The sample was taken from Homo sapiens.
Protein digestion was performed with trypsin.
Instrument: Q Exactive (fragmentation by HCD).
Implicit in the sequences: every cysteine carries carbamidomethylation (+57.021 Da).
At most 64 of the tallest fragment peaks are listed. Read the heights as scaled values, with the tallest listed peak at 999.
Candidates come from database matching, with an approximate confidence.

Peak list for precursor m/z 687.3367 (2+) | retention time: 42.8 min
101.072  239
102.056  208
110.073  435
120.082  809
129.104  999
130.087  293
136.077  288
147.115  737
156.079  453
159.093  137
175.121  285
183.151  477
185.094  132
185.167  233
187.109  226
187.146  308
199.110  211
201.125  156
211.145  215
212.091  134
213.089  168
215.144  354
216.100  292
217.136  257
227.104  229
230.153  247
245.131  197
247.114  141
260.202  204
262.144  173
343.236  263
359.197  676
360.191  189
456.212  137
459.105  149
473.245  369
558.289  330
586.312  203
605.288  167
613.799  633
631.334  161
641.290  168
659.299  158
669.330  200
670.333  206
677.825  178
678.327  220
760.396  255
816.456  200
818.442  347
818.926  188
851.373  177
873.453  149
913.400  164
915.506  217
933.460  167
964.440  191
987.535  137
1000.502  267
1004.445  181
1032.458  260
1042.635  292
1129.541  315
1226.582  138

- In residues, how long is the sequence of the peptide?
  Its length is 11 residues.

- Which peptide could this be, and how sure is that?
  #1 FPENNWINPDK (near certain)

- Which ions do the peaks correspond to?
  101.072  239 [?]
102.056  208 [imm. E]
110.073  435 [?]
120.082  809 [imm. F]
129.104  999 [y1-H2O]
130.087  293 [y1-NH3]
136.077  288 [?]
147.115  737 [y1]
156.079  453 [?]
159.093  137 [imm. W]
175.121  285 [?]
183.151  477 [?]
185.094  132 [?]
185.167  233 [?]
187.109  226 [?]
187.146  308 [?]
199.110  211 [?]
201.125  156 [?]
211.145  215 [?]
212.091  134 [?]
213.089  168 [?]
215.144  354 [?]
216.100  292 [?]
217.136  257 [a2]
227.104  229 [?]
230.153  247 [?]
245.131  197 [b2]
247.114  141 [?]
260.202  204 [?]
262.144  173 [y2]
343.236  263 [?]
359.197  676 [y3]
360.191  189 [?]
456.212  137 [y4-NH3]
459.105  149 [?]
473.245  369 [y4]
558.289  330 [?]
586.312  203 [y5]
605.288  167 [y10-NH3²⁺]
613.799  633 [y10²⁺]
631.334  161 [?]
641.290  168 [?]
659.299  158 [?]
669.330  200 [?]
670.333  206 [?]
677.825  178 [?]
678.327  220 [prec-H2O²⁺]
760.396  255 [?]
816.456  200 [?]
818.442  347 [?]
818.926  188 [?]
851.373  177 [?]
873.453  149 [?]
913.400  164 [?]
915.506  217 [?]
933.460  167 [?]
964.440  191 [?]
987.535  137 [?]
1000.502  267 [y8]
1004.445  181 [?]
1032.458  260 [?]
1042.635  292 [?]
1129.541  315 [y9]
1226.582  138 [y10]

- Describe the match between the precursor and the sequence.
  m/z calculated: 687.3279. Resulting error: +12.9 ppm.